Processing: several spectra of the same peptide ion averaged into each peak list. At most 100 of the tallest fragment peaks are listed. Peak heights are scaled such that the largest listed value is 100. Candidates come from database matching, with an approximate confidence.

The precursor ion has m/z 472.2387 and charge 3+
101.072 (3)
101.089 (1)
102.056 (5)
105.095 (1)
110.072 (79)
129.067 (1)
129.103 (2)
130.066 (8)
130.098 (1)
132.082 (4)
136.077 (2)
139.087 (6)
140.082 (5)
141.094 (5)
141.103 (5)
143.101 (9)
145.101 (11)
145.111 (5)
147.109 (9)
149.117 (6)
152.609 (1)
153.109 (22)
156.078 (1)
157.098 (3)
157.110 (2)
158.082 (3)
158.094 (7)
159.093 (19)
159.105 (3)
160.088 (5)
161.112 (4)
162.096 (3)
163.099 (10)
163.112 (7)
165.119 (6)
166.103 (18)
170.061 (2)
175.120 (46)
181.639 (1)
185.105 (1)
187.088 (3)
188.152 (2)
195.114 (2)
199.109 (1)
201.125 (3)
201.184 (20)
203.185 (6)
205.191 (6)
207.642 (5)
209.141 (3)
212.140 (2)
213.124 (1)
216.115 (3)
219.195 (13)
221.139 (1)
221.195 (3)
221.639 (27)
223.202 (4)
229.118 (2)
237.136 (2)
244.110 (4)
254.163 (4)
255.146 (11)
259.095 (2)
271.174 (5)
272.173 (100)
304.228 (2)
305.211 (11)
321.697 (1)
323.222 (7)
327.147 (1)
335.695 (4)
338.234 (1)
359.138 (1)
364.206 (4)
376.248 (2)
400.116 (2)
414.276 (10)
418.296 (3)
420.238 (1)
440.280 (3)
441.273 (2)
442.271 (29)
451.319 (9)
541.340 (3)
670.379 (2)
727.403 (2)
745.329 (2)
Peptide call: (itraq8)-HVEGWDDPR
Confidence in the match: 98%
Modified residues: an iTRAQ 8-plex tag on the N-terminus; Calculated mass: 1413.6944 Da; From protein: Glutamine--tRNA ligase (glnS, P00962)
Fragment assignments:
175.120	y1
272.173	y2
745.329	y6
442.271	b1
221.639	b1(2+)
541.340	b2
271.174	b2(2+)
670.379	b3
335.695	b3(2+)
727.403	b4
364.206	b4(2+)
157.110	y1-H2O
158.094	y1-NH3
254.163	y2-H2O
255.146	y2-NH3
414.276	a1
201.125	internal VE-CO
216.115	internal GW-CO
229.118	internal VE
244.110	internal GW
359.138	internal GWD
102.056	immonium E
110.072	immonium H
159.093	immonium W
305.211	whole tag

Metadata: Species: Escherichia coli. MS2 fragmentation method: HCD.